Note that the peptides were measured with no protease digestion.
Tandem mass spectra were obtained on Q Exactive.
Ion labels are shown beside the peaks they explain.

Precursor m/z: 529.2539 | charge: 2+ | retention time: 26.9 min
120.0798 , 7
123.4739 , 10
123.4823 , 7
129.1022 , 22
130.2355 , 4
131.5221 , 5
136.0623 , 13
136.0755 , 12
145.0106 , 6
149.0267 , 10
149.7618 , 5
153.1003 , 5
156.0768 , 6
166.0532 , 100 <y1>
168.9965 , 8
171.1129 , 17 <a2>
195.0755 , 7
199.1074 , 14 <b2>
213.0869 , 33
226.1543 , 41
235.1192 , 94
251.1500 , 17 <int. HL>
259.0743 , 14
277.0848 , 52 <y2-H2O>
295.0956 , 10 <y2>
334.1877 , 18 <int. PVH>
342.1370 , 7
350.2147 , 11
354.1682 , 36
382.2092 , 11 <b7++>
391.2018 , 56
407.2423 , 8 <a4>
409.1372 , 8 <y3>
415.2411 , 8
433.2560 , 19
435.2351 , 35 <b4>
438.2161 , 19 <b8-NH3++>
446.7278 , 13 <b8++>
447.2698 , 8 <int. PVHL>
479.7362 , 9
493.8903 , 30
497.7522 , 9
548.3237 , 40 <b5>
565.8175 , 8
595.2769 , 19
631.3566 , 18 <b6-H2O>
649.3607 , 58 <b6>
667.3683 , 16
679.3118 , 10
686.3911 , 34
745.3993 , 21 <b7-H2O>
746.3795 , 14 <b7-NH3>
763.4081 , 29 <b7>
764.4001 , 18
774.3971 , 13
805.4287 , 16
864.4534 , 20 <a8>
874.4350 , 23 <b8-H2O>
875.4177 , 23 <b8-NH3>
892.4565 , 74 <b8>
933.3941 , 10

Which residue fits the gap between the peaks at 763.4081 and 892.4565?
The spacing of 129.0484 matches glutamate (E), whose residue mass is 129.0426.

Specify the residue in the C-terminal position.
It is methionine (M).

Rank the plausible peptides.
TPVHLTNEM(ox), probability 99%